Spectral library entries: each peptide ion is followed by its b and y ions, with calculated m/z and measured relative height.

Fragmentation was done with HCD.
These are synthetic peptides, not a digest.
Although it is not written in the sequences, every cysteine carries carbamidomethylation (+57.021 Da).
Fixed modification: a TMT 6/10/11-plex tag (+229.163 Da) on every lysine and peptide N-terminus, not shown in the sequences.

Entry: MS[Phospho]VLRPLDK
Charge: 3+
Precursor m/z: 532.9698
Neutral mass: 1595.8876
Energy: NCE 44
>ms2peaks
(351.223 14) = y4 2+
(361.211 24) = b1
(376.276 100) = y1
(429.274 8) = y5 2+
(485.816 3) = y6 2+
(491.303 66) = y2
(528.209 4) = b2
(535.350 8) = y7 2+
(604.387 26) = y3
(701.440 77) = y4
(740.362 2) = b4
//

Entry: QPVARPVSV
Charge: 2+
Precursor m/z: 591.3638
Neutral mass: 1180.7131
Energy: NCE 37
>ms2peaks
(118.086 1) = y1
(205.118 9) = y2
(358.229 89) = b1
(391.248 29) = b5 2+
(401.239 10) = y4
(412.753 1) = y8 2+
(455.282 2) = b2
(489.308 7) = b7 2+
(532.824 8) = b8 2+
(554.350 17) = b3
(557.341 2) = y5
(625.387 10) = b4
(628.378 6) = y6
(727.446 3) = y7
(781.488 2) = b5
(824.499 100) = y8
//

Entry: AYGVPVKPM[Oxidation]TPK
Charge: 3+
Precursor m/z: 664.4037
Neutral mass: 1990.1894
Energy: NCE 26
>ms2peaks
(301.207 11) = b1
(376.276 2) = y1
(409.736 7) = y5 2+
(464.271 6) = b2
(473.328 15) = y2
(521.292 4) = b3
(574.376 5) = y3
(587.373 100) = b7 2+
(588.365 15) = y6 2+
(620.361 29) = b4
(635.900 1) = b8 2+
(686.425 44) = y8 2+
(709.418 4) = b9 2+
(735.960 2) = y9 2+
(759.941 9) = b10 2+
(764.470 11) = y10 2+
(816.482 5) = b6
(818.464 33) = y5
(846.002 16) = y11 2+
(1173.740 3) = b7
(1371.843 2) = y8
//

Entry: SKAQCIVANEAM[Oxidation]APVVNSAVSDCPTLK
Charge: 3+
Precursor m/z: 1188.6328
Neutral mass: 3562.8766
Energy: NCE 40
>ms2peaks
(317.202 5) = b1
(337.734 3) = b2 2+
(376.276 87) = y1
(437.282 12) = b4 2+
(489.360 33) = y2
(517.297 77) = b5 2+
(573.839 83) = b6 2+
(590.407 9) = y3
(623.373 100) = b7 2+
(658.892 64) = b8 2+
(674.460 16) = b2
(687.460 94) = y4
(715.913 63) = b9 2+
(745.497 13) = b3
(780.434 87) = b10 2+
(815.953 60) = b11 2+
(847.491 69) = y5
(858.464 6) = y14 2+
(873.556 26) = b4
(889.471 18) = b12 2+
(924.989 7) = b13 2+
(962.518 21) = y6
(1033.586 32) = b5
(1049.550 53) = y7
(1146.671 41) = b6
(1148.618 22) = y8
(1219.655 13) = y9
(1245.739 38) = b7
(1306.687 11) = y10
(1316.776 20) = b8
(1420.730 8) = y11
(1430.819 16) = b9
(1519.799 5) = y12
(1559.862 9) = b10
//

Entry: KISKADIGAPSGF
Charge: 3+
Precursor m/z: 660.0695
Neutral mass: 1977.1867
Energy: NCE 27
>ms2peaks
(166.086 9) = y1
(223.108 8) = y2
(294.218 2) = b1 2+
(310.140 5) = y3
(350.760 2) = b2 2+
(407.193 62) = y4
(478.230 5) = y5
(535.251 1) = y6
(572.905 3) = b4 2+
(587.428 1) = b1
(608.423 3) = b5 2+
(648.335 5) = y7
(665.937 44) = b6 2+
(722.479 10) = b7 2+
(750.990 28) = b8 2+
(786.508 100) = b9 2+
(878.550 7) = b11 2+
(907.061 6) = b12 2+
//